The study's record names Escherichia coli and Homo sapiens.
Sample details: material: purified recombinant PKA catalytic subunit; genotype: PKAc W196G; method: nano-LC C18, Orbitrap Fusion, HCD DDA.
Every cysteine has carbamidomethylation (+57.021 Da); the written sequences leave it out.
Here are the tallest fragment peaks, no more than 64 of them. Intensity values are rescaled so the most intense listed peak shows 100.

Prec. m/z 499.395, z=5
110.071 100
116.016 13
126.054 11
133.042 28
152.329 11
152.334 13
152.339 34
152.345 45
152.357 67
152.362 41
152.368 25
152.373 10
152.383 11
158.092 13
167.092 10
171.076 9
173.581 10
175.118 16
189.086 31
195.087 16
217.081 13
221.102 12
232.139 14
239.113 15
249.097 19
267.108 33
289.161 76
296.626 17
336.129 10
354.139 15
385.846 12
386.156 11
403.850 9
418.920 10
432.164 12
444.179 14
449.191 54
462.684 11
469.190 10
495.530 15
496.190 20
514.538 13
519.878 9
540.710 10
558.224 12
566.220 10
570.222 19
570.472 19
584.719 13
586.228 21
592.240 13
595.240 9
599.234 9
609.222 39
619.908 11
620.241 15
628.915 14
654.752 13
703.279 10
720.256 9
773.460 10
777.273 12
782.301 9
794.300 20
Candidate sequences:
1) SEHEHCGHGHQHEHGQCCGGR [0.99]
Modified residues: only the fixed ones; Matched intensity: 53%; Cleavages seen: 12 of 20
What each peak is: {"immonium H": 110.071, "y3": 289.161, "y4": 449.191, "y5": 609.222, "int EH": 267.108, "a2": 189.086, "immonium C(cam)": 133.042, "b15³⁺": 586.228, "y7": 794.300, "int EH-H2O": 249.097, "y1": 175.118, "int GH": 195.087, "int EH-CO": 239.113, "b5": 620.241, "b3": 354.139, "y2": 232.139, "b16³⁺": 628.915, "a5": 592.240, "y11-NH3²⁺": 654.752, "b10²⁺": 584.719, "y1-NH3": 158.092, "b2": 217.081, "y4-NH3": 432.164, "y7-NH3": 777.273, "int GH-CO": 167.092, "b3-H2O": 336.129, "y10²⁺": 599.234, "y6-NH3": 720.256}